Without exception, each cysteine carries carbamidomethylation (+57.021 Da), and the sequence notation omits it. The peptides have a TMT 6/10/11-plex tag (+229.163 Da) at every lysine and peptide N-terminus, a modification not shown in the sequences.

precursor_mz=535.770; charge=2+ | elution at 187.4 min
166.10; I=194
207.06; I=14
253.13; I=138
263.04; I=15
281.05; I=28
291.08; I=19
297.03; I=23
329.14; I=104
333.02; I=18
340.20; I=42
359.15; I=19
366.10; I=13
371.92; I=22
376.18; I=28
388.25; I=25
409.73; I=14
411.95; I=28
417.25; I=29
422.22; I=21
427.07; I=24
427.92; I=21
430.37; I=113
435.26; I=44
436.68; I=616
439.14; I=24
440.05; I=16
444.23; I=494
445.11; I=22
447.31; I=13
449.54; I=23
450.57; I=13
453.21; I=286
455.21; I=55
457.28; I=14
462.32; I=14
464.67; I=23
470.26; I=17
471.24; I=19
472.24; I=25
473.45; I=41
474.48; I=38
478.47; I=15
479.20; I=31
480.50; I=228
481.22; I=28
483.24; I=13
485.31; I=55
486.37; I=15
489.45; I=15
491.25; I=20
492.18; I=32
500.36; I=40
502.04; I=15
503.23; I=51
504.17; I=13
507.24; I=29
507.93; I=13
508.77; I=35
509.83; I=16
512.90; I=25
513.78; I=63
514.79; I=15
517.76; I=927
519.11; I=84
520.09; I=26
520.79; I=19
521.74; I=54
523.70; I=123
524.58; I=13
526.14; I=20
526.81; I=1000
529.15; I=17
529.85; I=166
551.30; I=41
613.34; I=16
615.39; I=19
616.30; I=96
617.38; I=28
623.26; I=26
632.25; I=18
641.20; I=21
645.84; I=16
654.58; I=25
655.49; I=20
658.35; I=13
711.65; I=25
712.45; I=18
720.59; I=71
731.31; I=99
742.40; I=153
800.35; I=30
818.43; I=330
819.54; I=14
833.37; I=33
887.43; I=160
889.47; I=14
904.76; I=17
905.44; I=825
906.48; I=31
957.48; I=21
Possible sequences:
  VTWDSSF, probability 99%
Modified residues: only the fixed ones | Intensity explained: 42% | Species: Rattus norvegicus | Observed mass: 1069.525 Da | Order not shown by the fragments: none
Assigned peaks: 166.10 y1, 253.13 y2, 329.14 b1, 340.20 y3, 430.37 b2, 455.21 y4, 526.81 precursor-H2O²⁺, 616.30 b3, 617.38 b3 13C, 623.26 y5-H2O, 641.20 y5, 731.31 b4, 742.40 y6, 800.35 b5-H2O, 818.43 b5, 819.54 b5 13C, 887.43 b6-H2O, 905.44 b6, 906.48 b6 13C

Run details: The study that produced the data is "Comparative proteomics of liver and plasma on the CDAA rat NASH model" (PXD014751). This sample is of Rattus norvegicus origin. Rats were fed a choline-deficient L-amino acid-defined (CDAA) diet with cholesterol to induce NASH or a choline-supplemented (CSAA) control diet, and liver and plasma were profiled by TMT proteomics at 12 weeks to find fibrosis-predictive plasma biomarkers. Healthy and diseased animals were distributed equally across TMT plexes, and the results were integrated with liver RNA-Seq and histology. Sample details: strain: Han Wistar (RjHan:WI); time: 12 weeks on diet; diet: CDAA and CSAA animals mixed in one TMT plex. Digest: trypsin. The mass spectrometer used was Orbitrap Fusion Lumos, with CID as the fragmentation method. Fragment m/z values are accurate only to about 0.5.